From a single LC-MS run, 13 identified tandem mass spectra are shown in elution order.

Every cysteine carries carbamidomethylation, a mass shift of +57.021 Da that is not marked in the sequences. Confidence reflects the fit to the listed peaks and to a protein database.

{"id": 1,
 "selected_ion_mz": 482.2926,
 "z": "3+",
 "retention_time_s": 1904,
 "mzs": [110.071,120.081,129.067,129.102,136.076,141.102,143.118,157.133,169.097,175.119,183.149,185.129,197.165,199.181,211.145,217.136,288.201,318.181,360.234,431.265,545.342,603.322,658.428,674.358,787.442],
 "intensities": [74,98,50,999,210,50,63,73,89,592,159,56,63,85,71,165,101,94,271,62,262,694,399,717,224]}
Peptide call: KVFGIILAGGEGKR
Certainty: 90%
Mass error: -0.1 ppm | Neutral mass: 1443.856 Da
Assigned peaks: 120.081 imm(F); 129.067 internal AG; 157.133 internal LA-28; 175.119 y1; 185.129 internal LA; 211.145 b2-17; 318.181 internal FGI; 360.234 y3; 431.265 internal FGII; 545.342 b5; 603.322 y6; 658.428 b6; 674.358 y7; 787.442 y8

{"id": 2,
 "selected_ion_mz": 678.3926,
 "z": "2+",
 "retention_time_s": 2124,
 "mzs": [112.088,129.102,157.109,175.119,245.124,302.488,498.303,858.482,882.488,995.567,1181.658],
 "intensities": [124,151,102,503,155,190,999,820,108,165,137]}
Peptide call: RLLDQGAAGLVSR
Certainty: 90%
Mass error: +1.9 ppm | Neutral mass: 1354.771 Da
Assigned peaks: 112.088 imm(R-17); 157.109 y1-18; 175.119 y1; 245.124 y2-17; 498.303 b4; 858.482 y9; 882.488 b9; 995.567 b10; 1181.658 b12

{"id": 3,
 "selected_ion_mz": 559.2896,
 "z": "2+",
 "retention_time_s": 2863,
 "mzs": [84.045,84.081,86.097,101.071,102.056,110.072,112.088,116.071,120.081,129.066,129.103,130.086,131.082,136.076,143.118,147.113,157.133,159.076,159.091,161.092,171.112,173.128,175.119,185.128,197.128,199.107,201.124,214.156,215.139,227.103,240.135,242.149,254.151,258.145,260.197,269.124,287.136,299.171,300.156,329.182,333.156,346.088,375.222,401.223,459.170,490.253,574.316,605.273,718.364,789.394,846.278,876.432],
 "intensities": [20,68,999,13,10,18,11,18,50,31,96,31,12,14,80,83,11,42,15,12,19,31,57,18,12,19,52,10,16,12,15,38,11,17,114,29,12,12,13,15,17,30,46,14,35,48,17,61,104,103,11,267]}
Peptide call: AGISALDDDLK
Certainty: 99%
Mass error: -1.4 ppm | Neutral mass: 1116.565 Da
Assigned peaks: 84.081 imm(K-17); 86.097 imm(L/I); 101.071 a2; 129.066 b2; 129.103 y1-18; 130.086 y1-17; 131.082 internal SA-28; 143.118 internal GI-28; 147.113 y1; 157.133 internal AL-28; 159.076 internal SA; 171.112 internal GI; 173.128 internal IS-28; 185.128 internal AL; 201.124 internal IS; 214.156 a3; 240.135 internal GIS-18; 242.149 b3; 258.145 internal GIS; 260.197 y2; 300.156 internal ALD; 329.182 b4; 346.088 internal DDD; 375.222 y3; 459.170 internal LDDD; 490.253 y4; 605.273 y5; 718.364 y6; 789.394 y7; 876.432 y8

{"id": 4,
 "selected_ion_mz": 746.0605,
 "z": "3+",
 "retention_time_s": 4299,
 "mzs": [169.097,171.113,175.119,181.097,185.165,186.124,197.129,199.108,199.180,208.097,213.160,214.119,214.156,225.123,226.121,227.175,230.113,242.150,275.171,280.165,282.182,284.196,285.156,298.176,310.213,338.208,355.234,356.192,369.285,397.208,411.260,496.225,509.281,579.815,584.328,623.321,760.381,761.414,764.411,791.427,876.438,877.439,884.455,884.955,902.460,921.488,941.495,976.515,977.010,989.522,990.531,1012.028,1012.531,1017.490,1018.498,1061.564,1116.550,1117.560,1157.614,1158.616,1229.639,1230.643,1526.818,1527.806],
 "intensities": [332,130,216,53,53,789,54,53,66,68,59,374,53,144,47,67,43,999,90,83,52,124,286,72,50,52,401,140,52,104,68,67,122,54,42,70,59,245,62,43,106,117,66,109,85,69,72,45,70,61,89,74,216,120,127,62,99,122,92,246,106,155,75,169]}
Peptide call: NVAAIADEIEDRLIESGHKR
Certainty: 90%
Mass error: -0.5 ppm | Neutral mass: 2235.160 Da
Assigned peaks: 175.119 y1; 186.124 a2; 214.119 b2; 285.156 b3; 356.192 b4; 584.328 y5; 791.427 y13(2+); 884.455 y15(2+); 884.955 y15(2+) isotope; 976.515 y17(2+); 977.010 y17(2+) isotope; 1012.028 y18(2+); 1061.564 y19(2+)
Probably mixed in: LQLLGIAPTVIVDAAHNPHGAK (3+), giving 242.150 b2; 275.171 y3; 355.234 b3; 509.281 y5; 623.321 y6; 760.381 y7; 902.460 y9; 1017.490 y10; 1116.550 y11; 1229.639 y12

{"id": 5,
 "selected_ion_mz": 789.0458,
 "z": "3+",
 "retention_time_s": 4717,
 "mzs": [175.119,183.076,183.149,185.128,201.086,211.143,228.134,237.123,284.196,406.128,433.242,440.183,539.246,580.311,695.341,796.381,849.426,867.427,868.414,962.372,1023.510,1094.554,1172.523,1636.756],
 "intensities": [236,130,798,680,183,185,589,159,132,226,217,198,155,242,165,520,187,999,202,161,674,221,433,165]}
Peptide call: EAEGAVM(+15.99)EEPIVAGVATDFSQAK
Certainty: 90%
Mass error: +0.0 ppm | Neutral mass: 2364.116 Da
Assigned peaks: 183.076 b2-18; 183.149 internal PI-28; 201.086 b2; 211.143 internal PI; 228.134 internal GAV; 284.196 internal IVA; 406.128 internal M(+15.99)EE; 433.242 y4; 440.183 b5-18; 539.246 b6-18; 580.311 y5; 695.341 y6; 796.381 y7; 849.426 y8-18; 867.427 y8; 962.372 b9; 1023.510 y10; 1094.554 y11; 1172.523 b11

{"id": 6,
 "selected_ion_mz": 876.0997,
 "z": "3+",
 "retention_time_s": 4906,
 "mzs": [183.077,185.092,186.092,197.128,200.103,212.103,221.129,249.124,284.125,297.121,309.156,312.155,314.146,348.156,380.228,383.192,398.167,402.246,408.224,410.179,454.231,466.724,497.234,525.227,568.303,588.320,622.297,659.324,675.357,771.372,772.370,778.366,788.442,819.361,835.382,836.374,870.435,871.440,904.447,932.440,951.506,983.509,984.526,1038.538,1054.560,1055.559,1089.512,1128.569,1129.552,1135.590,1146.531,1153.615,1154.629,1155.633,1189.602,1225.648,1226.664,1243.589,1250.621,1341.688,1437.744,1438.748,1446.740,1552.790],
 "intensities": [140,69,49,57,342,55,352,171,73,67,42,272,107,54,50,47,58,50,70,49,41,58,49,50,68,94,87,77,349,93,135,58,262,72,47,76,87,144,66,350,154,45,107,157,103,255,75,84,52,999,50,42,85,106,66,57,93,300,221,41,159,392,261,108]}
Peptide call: FTPGPGVGGHCLPVDPSYLSWQVR
Certainty: 90%
Mass error: -1.0 ppm | Neutral mass: 2625.277 Da
Assigned peaks: 185.092 internal PS; 197.128 internal PV; 212.103 internal GPG; 221.129 a2; 249.124 b2; 309.156 internal PGPG; 312.155 internal PVD; 348.156 internal PSY; 402.246 y3; 408.224 internal PGPGV; 568.303 y9(2+); 588.320 y4; 675.357 y5; 788.442 y6; 951.506 y7; 1038.538 y8; 1135.590 y9; 1250.621 y10; 1446.740 y12
Probably mixed in: AQNPDAVAIVSFDQFK (2+), giving 200.103 b2; 314.146 b3; 771.372 y6; 870.435 y7; 1054.560 y9

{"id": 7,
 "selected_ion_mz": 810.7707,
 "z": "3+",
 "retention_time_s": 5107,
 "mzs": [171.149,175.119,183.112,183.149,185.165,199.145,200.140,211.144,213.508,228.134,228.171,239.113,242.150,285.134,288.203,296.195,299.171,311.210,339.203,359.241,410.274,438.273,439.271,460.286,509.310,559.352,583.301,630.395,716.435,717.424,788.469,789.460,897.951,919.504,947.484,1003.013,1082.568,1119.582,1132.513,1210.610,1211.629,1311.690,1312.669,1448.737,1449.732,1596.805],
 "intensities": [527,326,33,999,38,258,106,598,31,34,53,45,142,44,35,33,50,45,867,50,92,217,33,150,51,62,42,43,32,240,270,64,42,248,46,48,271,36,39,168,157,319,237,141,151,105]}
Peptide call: VVPLQVAGAFHTQYMASAVTALR
Certainty: 99%
Mass error: +0.5 ppm | Neutral mass: 2429.290 Da
Assigned peaks: 171.149 a2; 175.119 y1; 183.149 internal PL-28; 199.145 b2; 200.140 internal QV-28; 211.144 internal PL; 228.134 internal QV; 239.113 internal HT; 242.150 internal LQ; 285.134 internal FH; 288.203 y2; 296.195 b3; 299.171 internal QVA; 339.203 internal PLQ; 359.241 y3; 438.273 internal VPLQ; 460.286 y4; 509.310 internal PLQVA; 559.352 y5; 630.395 y6; 717.424 y7; 788.469 y8; 897.951 y17(2+); 919.504 y9; 947.484 y18(2+); 1003.013 y19-17(2+); 1082.568 y10; 1119.582 b22-18(2+); 1210.610 y11; 1311.690 y12; 1448.737 y13; 1449.732 y13 isotope

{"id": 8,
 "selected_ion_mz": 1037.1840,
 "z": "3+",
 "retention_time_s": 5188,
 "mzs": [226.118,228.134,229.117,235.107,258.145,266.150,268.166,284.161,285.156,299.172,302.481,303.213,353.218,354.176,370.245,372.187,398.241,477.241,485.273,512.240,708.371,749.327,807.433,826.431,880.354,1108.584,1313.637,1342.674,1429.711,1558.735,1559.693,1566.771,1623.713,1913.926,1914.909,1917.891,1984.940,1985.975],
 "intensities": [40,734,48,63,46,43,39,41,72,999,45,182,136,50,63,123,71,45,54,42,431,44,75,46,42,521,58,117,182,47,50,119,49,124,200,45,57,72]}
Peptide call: INAVSPSVLEDAPSYHSSFPGFVPVSSYR
Certainty: 90%
Mass error: +3.5 ppm | Neutral mass: 3108.530 Da
Assigned peaks: 228.134 b2; 235.107 internal SF; 258.145 internal AVS; 266.150 internal VSP-18; 284.161 internal VSP; 285.156 internal NAV; 299.172 b3; 370.245 a4; 372.187 internal NAVS; 398.241 b4; 485.273 b5; 512.240 y4; 708.371 y6; 807.433 y7; 1108.584 y10; 1342.674 y12; 1429.711 y13; 1566.771 y14; 1913.926 y17; 1984.940 y18

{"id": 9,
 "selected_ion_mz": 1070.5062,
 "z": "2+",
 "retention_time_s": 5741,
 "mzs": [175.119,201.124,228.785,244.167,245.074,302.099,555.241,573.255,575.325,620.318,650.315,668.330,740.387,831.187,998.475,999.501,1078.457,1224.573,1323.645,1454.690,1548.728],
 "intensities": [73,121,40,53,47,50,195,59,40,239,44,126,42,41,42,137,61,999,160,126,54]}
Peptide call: SLDEGAIMVPGYTADGWMVK
Certainty: 90%
Mass error: -1.8 ppm | Neutral mass: 2138.998 Da
Assigned peaks: 201.124 b2; 302.099 internal DEG; 555.241 b6-18; 573.255 b6; 620.318 y5; 668.330 b7-18; 1224.573 y11; 1323.645 y12; 1454.690 y13

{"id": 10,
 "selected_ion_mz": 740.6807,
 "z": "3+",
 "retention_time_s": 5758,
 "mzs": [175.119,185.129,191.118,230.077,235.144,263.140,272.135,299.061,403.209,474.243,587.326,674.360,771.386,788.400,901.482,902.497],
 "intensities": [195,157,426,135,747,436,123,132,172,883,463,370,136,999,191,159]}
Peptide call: YVSSEEFTNDFINSIANNR
Certainty: 90%
Mass error: +3.2 ppm | Neutral mass: 2219.020 Da
Assigned peaks: 175.119 y1; 185.129 internal IA; 230.077 internal ND; 235.144 a2; 263.140 b2; 272.135 y2-17; 403.209 y3; 474.243 y4; 587.326 y5; 674.360 y6; 771.386 y7-17; 788.400 y7; 901.482 y8

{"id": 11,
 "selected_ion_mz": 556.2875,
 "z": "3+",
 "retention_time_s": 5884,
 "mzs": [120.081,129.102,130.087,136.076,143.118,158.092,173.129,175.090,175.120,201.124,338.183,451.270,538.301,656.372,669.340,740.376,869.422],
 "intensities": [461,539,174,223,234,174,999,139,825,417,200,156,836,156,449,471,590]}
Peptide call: SLAQELGVEAMSLYR
Certainty: 99%
Mass error: +0.6 ppm | Neutral mass: 1665.841 Da
Assigned peaks: 136.076 imm(Y); 158.092 y1-17; 173.129 a2; 175.120 y1; 201.124 b2; 338.183 y2; 451.270 y3; 538.301 y4; 669.340 y5; 740.376 y6; 869.422 y7

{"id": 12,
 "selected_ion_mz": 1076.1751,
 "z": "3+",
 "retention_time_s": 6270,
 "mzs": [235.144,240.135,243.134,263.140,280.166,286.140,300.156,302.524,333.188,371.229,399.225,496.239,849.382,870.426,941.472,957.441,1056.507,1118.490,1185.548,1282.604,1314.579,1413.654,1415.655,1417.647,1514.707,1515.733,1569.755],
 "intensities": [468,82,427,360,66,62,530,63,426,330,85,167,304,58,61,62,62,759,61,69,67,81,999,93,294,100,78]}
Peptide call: LEGVEDLDAYDIEHIVPTVPGDAWSGDGTR
Certainty: 90%
Mass error: -2.1 ppm | Neutral mass: 3225.503 Da
Assigned peaks: 243.134 b2; 286.140 internal EGV; 300.156 b3; 333.188 y3; 371.229 a4; 399.225 b4; 849.382 y8; 1118.490 y11; 1415.655 y14; 1514.707 y15

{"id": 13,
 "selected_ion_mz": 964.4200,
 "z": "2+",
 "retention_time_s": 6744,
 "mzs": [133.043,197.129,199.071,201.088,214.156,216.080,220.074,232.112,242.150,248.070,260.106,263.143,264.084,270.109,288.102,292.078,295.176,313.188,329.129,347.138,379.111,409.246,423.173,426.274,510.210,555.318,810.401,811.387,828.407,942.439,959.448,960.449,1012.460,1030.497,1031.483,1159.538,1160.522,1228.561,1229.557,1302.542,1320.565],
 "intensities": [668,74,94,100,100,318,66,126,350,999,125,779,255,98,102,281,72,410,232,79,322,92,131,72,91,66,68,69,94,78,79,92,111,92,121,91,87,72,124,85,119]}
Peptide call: QLALEGTDMAECVSCML
Certainty: 99%
Mass error: +3.1 ppm | Neutral mass: 1926.825 Da
Assigned peaks: 133.043 imm(C(cam)); 214.156 a2; 242.150 b2; 263.143 y2; 295.176 b3-18; 313.188 b3; 329.129 internal CVS-18; 347.138 internal CVS; 379.111 internal SCM; 409.246 b4-17; 423.173 y3; 426.274 b4; 510.210 y4; 555.318 b5; 810.401 b8-18; 811.387 b8-17; 828.407 b8; 942.439 b9-17; 959.448 b9; 960.449 b9 isotope; 1012.460 b10-18; 1030.497 b10; 1159.538 b11; 1302.542 b12-17

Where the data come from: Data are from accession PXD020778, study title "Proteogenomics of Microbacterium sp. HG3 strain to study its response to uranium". organism=Microbacterium sp. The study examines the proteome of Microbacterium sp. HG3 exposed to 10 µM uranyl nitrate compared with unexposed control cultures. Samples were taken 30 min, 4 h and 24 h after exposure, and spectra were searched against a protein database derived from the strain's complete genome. Recorded for this sample: strain: HG3. The digesting enzyme was trypsin. Spectra from Q Exactive HF.